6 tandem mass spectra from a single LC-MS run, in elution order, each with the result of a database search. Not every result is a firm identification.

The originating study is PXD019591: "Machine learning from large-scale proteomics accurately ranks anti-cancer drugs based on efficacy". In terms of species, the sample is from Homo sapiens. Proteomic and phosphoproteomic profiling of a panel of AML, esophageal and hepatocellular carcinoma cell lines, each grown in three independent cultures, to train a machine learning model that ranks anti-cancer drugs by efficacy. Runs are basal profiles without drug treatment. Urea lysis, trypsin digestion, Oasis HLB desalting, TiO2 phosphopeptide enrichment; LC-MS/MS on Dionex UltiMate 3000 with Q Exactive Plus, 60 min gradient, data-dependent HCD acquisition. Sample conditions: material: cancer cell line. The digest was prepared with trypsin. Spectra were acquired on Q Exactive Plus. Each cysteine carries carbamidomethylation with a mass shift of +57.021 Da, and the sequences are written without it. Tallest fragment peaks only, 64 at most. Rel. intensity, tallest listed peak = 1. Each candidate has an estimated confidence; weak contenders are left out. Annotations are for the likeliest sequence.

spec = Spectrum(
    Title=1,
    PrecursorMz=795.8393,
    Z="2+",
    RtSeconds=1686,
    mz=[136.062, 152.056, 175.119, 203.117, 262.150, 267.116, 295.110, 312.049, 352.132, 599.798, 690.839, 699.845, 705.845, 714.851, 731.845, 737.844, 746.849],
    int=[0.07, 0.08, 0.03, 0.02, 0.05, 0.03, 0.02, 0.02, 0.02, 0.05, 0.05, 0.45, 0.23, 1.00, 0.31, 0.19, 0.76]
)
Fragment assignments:
175.119  y1 +R
262.150  y2 +S
295.110  b2 +M[Oxidation]F
352.132  b3 +G
599.798  y13-H3PO4 2+
267.116  a2
746.849  precursor-H3PO4 2+
Best candidate: M[Oxidation]FGGPGTASRPSS[Phospho]SR (outside chance, 30%); alternatively M[Oxidation]FGGPGTAS[Phospho]RPSSSR (outside chance, 25%); alternatively M[Oxidation]FGGPGTASRPS[Phospho]SSR (outside chance, 20%); alternatively M[Oxidation]FGGPGT[Phospho]ASRPSSSR (outside chance, 10%); alternatively something unlisted (outside chance, 15%)
These differ only in where the modification sits.
Source protein: Vimentin (VIM, P08670); Species: Homo sapiens; Neutral mass: 1589.664 Da

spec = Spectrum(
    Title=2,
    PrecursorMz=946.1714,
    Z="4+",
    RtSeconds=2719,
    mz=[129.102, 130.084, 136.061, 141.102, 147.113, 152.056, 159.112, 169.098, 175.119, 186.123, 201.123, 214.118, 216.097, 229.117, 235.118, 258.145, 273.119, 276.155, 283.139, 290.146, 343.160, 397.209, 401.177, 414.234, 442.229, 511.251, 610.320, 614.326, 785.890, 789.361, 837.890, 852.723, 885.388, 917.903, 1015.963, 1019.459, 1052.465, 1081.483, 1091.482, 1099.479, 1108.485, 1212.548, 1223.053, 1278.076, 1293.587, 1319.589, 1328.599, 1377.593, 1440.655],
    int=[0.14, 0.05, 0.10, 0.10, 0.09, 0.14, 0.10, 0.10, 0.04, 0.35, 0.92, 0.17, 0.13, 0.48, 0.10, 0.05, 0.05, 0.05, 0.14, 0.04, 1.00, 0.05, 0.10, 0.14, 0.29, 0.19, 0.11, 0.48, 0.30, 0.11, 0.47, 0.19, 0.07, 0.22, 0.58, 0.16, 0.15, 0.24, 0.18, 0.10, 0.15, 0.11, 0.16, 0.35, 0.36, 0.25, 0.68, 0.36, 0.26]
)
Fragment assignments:
147.113  y1 +K
276.155  y2 +E
1293.587  y12
1440.655  y13 +F
789.361  y14 2+ +H
837.890  y15 2+ +P
917.903  y16 2+ +C
1015.963  y18 2+ +PV
1377.593  y24 2+
229.117  b2 +DI
343.160  b3 +N
442.229  b4 +V
129.102  y1-H2O
130.084  y1-NH3
258.145  y2-H2O
1328.599  y24-H3PO4 2+
511.251  b5-H2O
610.320  b6-H2O
201.123  a2
414.234  a4
186.123  internal NV-CO
214.118  internal NV
216.097  internal SQ
235.118  internal PH
273.119  internal GSQ
401.177  internal GSQQ
Best candidate: DINVSVGSQQPDTKDS[Phospho]PVCPHFTTNGNENSSIEK (favoured, 80%); alternatively DINVSVGSQQPDT[Phospho]KDSPVCPHFTTNGNENSSIEK (outside chance, 10%)
These differ only in where the modification sits.
Source protein: Lipopolysaccharide-responsive and beige-like anchor protein (LRBA, P50851); Species: Homo sapiens; Neutral mass: 3780.656 Da

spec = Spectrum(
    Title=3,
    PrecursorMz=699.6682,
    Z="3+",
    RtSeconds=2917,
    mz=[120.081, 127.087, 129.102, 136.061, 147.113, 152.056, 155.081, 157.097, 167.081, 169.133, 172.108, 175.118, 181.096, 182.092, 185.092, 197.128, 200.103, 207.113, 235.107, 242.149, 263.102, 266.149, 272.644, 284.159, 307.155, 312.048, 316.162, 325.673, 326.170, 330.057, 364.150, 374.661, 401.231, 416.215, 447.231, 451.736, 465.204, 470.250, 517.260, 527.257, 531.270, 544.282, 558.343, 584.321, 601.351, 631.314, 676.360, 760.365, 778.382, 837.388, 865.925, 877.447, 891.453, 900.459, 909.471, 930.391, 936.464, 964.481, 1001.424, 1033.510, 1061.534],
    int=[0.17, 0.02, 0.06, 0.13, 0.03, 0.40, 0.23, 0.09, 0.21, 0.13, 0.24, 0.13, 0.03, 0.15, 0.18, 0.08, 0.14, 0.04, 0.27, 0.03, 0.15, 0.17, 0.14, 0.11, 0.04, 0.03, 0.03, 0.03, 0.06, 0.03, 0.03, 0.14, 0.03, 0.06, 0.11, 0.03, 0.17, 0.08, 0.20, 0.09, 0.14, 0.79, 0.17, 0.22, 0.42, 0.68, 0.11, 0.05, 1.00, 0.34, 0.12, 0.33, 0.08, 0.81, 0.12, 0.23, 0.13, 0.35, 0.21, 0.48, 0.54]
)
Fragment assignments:
175.118  y1 +R
447.231  y4 +TGN
544.282  y5 +P
272.644  y5 2+
631.314  y6 +S
316.162  y6 2+
778.382  y7 +F
877.447  y8 +V
964.481  y9 +S
1061.534  y10 +P
531.270  y10 2+
200.103  b2 +QA
527.257  y5-NH3
307.155  y6-H2O 2+
760.365  y7-H2O
900.459  y17-H3PO4 2+
182.092  b2-H2O
172.108  a2
157.097  internal PS-CO
167.081  internal PS-H2O
185.092  internal PS
207.113  internal FS-CO
235.107  internal FS
266.149  internal PSV-H2O
284.159  internal PSV
401.231  internal PFR
120.081  F immonium
Best candidate: QAPFRS[Phospho]PTAPSVFSPTGNR (favoured, 80%); alternatively QAPFRSPT[Phospho]APSVFSPTGNR (outside chance, 15%)
These differ only in where the modification sits.
Source protein: Negative elongation factor A (NELFA, Q9H3P2); Species: Homo sapiens; Neutral mass: 2095.983 Da

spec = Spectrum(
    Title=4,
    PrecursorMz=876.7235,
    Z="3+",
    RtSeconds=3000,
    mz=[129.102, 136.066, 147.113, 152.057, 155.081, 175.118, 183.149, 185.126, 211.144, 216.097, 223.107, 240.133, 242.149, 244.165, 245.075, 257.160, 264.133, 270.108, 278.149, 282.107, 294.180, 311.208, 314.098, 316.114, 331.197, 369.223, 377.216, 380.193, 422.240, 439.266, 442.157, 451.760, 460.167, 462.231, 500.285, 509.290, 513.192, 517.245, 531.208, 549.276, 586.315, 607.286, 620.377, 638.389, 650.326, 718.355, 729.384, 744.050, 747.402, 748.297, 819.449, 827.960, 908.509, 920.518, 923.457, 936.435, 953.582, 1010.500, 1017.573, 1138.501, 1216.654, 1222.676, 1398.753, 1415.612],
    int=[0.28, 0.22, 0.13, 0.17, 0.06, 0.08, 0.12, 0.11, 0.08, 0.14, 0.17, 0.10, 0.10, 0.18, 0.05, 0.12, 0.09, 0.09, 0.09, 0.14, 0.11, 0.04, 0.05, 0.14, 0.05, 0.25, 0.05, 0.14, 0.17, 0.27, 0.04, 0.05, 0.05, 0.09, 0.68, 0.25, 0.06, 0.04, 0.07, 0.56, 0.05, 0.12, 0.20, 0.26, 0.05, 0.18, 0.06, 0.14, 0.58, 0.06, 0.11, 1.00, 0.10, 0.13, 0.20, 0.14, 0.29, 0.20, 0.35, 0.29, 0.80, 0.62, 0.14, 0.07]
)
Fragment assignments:
147.113  y1 +K
244.165  y2 +P
331.197  y3 +S
638.389  y6 +PPI
920.518  y9 +PGQ
1017.573  y10 +P
509.290  y10 2+
129.102  y1-H2O
620.377  y6-H2O
451.760  y9-H2O 2+
500.285  y10-H2O 2+
282.107  b3-H2O
1138.501  b11-H3PO4
380.193  internal PPGQ
Best candidate: DSPLGPCRGES[Phospho]PPT[Phospho]PPGQPPISPK (uncertain, 50%); alternatively DS[Phospho]PLGPCRGESPPT[Phospho]PPGQPPISPK (outside chance, 25%); alternatively DS[Phospho]PLGPCRGES[Phospho]PPTPPGQPPISPK (outside chance, 15%)
These differ only in where the modification sits.
Source protein: Phosphatidylinositol 3,4,5-trisphosphate 5-phosphatase 1 (INPP5D, Q92835); Species: Homo sapiens; Neutral mass: 2627.149 Da

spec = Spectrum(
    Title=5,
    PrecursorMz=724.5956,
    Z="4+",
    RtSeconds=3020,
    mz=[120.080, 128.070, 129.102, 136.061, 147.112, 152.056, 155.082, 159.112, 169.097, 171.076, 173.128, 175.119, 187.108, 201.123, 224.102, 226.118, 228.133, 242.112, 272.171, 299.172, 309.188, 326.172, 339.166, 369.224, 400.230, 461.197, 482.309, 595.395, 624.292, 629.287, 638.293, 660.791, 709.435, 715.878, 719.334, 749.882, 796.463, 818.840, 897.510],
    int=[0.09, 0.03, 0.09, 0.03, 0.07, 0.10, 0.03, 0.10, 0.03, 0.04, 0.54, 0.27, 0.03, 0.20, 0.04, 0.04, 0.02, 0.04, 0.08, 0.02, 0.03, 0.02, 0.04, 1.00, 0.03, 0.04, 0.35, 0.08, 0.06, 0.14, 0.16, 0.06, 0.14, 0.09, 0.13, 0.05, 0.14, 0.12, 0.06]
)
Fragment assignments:
175.119  y1 +R
272.171  y2 +P
369.224  y3 +P
482.309  y4 +I
595.395  y5 +I
709.435  y6 +N
796.463  y7 +S
897.510  y8 +T
201.123  b2 +TV
818.840  b16-H2O 2+
173.128  a2
155.082  internal PG
159.112  internal VS-CO
169.097  internal VS-H2O
187.108  internal VS
224.102  internal PGS-H2O
228.133  internal NI
242.112  internal PGS
Best candidate: TVSS[Phospho]PPTS[Phospho]PRPGSAATVSASTSNIIPPR (outside chance, 20%); alternatively TVSS[Phospho]PPTSPRPGSAATVS[Phospho]ASTSNIIPPR (outside chance, 10%); alternatively TVSS[Phospho]PPTSPRPGS[Phospho]AATVSASTSNIIPPR (outside chance, 5%); alternatively TVS[Phospho]SPPTS[Phospho]PRPGSAATVSASTSNIIPPR (outside chance, 5%); alternatively something unlisted (uncertain, 60%)
These differ only in where the modification sits.
Neutral mass: 2894.353 Da

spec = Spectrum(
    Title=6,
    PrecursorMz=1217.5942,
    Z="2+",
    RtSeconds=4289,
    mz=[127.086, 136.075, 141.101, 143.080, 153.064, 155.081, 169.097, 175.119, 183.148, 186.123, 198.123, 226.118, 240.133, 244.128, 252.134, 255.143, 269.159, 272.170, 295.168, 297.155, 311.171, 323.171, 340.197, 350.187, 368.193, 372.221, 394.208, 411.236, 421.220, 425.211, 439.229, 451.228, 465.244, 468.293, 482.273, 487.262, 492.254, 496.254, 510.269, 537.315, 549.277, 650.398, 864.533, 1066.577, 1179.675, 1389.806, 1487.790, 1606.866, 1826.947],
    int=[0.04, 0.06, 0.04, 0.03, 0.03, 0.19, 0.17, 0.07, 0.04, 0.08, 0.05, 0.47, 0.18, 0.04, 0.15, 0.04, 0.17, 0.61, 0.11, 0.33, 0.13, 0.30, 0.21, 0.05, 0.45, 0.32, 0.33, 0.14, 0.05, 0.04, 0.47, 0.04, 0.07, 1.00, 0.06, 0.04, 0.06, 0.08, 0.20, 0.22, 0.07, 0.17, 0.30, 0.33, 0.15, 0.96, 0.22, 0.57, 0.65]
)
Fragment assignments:
175.119  y1 +R
272.170  y2 +P
468.293  y4 +PV
1487.790  y13
155.081  b2 +GP
226.118  b3 +A
297.155  b4 +A
368.193  b5 +A
439.229  b6 +A
510.269  b7 +A
255.143  y2-NH3
537.315  y5-H3PO4
650.398  y6-H3PO4
864.533  y8-H3PO4
1179.675  y11-H3PO4
1389.806  y13-H3PO4
1606.866  y15-H3PO4
1826.947  y17-H3PO4
421.220  b6-H2O
492.254  b7-H2O
549.277  b8-H2O
127.086  a2
198.123  a3
269.159  a4
340.197  a5
411.236  a6
482.273  a7
141.101  internal PA-CO
143.080  internal AA
169.097  internal PA
240.133  internal PAA
311.171  internal PAAA
136.075  Y immonium
Best candidate: GPAAAAAGYGCPLLSDLTLS[Phospho]PVPR (secure, 99%)
Source protein: Transcription factor Gibbin (AHDC1, Q5TGY3); Species: Homo sapiens; Neutral mass: 2433.174 Da